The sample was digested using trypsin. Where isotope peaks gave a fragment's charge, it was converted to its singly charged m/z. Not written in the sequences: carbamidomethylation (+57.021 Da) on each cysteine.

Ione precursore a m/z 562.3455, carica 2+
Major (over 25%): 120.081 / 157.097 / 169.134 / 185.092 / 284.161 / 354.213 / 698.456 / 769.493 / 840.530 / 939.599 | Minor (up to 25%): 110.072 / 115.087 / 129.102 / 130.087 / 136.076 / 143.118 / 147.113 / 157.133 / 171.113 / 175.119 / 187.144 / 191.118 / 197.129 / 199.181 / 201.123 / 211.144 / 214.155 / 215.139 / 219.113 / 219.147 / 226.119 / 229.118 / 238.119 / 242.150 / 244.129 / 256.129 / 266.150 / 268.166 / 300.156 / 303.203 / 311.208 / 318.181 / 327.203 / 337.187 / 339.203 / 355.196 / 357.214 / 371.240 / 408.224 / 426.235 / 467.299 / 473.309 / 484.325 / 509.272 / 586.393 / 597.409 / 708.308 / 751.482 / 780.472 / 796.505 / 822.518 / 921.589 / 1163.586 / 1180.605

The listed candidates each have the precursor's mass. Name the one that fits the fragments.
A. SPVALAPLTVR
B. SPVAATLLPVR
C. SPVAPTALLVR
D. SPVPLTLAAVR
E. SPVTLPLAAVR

SPVAATLLPVR, labeled B. Ion types: b and y; matched: 7 for A, 12 for B, 7 for C, 5 for D and 5 for E.

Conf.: high
Peak assignments: 143.118 is int. VA-CO, 157.097 is a2, 169.134 is int. PV-CO, 171.113 is int. VA, 175.119 is y1, 185.092 is b2, 187.144 is int. TL-CO, 197.129 is int. PV, 211.144 is int. LP, 215.139 is int. TL, 226.119 is int. AAT-H2O, 242.150 is int. VAA, 244.129 is int. AAT, 266.150 is b3-H2O, 268.166 is int. PVA, 284.161 is b3, 327.203 is a4, 337.187 is b4-H2O, 339.203 is int. PVAA, 354.213 is y3-NH3, 355.196 is b4, 357.214 is int. AATL, 371.240 is y3, 408.224 is b5-H2O, 426.235 is b5, 467.299 is y4-NH3, 484.325 is y4, 509.272 is b6-H2O, 597.409 is y5, 698.456 is y6, 751.482 is y7-H2O, 769.493 is y7, 822.518 is y8-H2O, 840.530 is y8, 921.589 is y9-H2O, 939.599 is y9